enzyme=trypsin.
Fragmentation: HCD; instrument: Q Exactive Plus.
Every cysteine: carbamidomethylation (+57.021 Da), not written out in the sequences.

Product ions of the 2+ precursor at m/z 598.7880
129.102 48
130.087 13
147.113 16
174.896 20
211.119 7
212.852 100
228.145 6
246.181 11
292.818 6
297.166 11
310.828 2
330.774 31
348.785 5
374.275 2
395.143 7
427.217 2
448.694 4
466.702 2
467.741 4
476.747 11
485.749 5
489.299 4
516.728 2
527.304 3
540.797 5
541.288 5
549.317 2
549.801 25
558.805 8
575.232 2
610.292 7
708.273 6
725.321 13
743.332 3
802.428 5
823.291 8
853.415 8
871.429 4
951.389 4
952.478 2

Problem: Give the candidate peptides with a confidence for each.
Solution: ARS(ph)PTDDKVK
Probability: 0.99
Lower-ranked matches: none found

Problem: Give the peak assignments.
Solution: y1-H2O = 129.102; precursor-H3PO4(2+) = 549.801; y1 = 147.113; b7-H3PO4 = 725.321; y1-NH3 = 130.087; b3-H3PO4 = 297.166; b9-H3PO4(2+) = 476.747; y2 = 246.181; b7 = 823.291; b8-H3PO4 = 853.415; b2-NH3 = 211.119; b3 = 395.143; b6-H3PO4 = 610.292; b2 = 228.145; b6 = 708.273; y7 = 802.428; b8 = 951.389; y4 = 489.299; y3 = 374.275; b9-H3PO4 = 952.478; b5-H2O = 575.232; b9-H2O(2+) = 516.728

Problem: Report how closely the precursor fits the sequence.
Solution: Calculated m/z 598.7872 implies an error of +1.4 ppm.

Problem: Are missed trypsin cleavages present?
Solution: The count is 2, after R2 and K8.

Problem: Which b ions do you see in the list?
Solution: b2, b3, b6, b7 and b8.

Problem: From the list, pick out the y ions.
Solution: y1, y2, y3, y4 and y7.